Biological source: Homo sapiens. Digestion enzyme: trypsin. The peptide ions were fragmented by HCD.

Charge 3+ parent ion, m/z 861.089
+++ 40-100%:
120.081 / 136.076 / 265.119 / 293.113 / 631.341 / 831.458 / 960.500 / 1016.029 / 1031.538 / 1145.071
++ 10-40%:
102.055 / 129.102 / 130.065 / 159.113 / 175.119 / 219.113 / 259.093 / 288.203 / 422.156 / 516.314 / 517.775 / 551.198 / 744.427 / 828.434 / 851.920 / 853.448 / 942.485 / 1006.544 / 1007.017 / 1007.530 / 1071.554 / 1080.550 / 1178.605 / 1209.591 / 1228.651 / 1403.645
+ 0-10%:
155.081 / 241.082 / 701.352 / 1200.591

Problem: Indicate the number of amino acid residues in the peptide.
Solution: Number of residues: 23.

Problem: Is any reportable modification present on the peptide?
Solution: No.

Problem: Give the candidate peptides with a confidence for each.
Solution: YEEEPGLRAEASAFAESIDVELR 0.99

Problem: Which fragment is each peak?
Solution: 175.119 y1, 288.203 y2, 516.314 y4, 631.341 y5, 744.427 y6, 831.458 y7, 960.500 y8, 1031.538 y9, 1178.605 y10, 1016.029 y19^2+, 1080.550 y20^2+, 1145.071 y21^2+, 1209.591 y22^2+, 293.113 b2, 422.156 b3, 551.198 b4, 1403.645 b13, 942.485 y8-H2O, 1007.017 y19-H2O^2+, 1071.554 y20-H2O^2+, 1200.591 y22-H2O^2+, 265.119 a2, 155.081 int. PG, 219.113 int. AF, 241.082 int. EE-H2O, 259.093 int. EE, 102.055 immonium E, 120.081 immonium F, 136.076 immonium Y

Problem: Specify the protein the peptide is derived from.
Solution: Periplakin (PPL, O60437), residues 1358 to 1380.

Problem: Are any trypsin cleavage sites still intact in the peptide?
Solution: The enzyme failed to cut after R8, giving a count of 1.

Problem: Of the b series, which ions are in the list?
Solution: b2, b3, b4 and b13.